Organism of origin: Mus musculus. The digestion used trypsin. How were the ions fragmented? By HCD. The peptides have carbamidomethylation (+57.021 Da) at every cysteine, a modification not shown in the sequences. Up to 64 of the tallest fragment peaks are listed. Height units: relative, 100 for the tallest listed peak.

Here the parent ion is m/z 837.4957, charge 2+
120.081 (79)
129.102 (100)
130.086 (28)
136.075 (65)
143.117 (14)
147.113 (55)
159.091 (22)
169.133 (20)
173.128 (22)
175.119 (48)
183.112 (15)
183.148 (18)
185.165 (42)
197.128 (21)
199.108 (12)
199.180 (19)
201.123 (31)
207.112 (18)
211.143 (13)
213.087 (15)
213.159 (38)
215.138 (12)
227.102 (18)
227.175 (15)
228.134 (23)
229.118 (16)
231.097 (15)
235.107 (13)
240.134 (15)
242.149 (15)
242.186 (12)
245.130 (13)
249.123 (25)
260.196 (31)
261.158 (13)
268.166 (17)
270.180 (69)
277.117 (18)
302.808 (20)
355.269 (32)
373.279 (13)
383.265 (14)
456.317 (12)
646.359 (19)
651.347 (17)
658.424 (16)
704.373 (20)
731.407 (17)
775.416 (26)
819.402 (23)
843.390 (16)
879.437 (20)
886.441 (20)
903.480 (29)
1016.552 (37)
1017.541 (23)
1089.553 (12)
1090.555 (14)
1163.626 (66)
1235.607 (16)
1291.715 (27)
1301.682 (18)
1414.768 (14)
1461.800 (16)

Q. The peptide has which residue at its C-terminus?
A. K = lysine.

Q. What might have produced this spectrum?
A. LVGLKFLQASEDLLK (99%)

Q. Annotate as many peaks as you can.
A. 147.11: y1, 260.20: y2, 373.28: y3, 704.37: y6, 775.42: y7, 903.48: y8, 1016.55: y9, 1163.63: y10, 1291.72: y11, 646.36: y11(2+), 731.41: y13(2+), 213.16: b2, 270.18: b3, 383.27: b4, 658.42: b6, 651.35: b12(2+), 1414.77: b13, 129.10: y1-18, 130.09: y1-17, 355.27: y3-18, 886.44: y8-17, 185.17: a2, 242.19: a3, 199.18: internal LL-28, 201.12: internal DL-28, 227.18: internal LL, 229.12: internal DL, 242.15: internal LQ, 261.16: internal FL, 120.08: imm. F

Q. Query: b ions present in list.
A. b2, b3, b4, b6, b12 and b13.

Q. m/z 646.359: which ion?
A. m/z 646.359 is labelled y11(2+), which refers to the last 11 residues (KFLQASEDLLK), charge 2+.

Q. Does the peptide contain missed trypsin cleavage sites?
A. Yes, 1; the enzyme did not cut after K5.

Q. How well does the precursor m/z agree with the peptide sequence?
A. +0.3 ppm, based on a calculated m/z of 837.4955.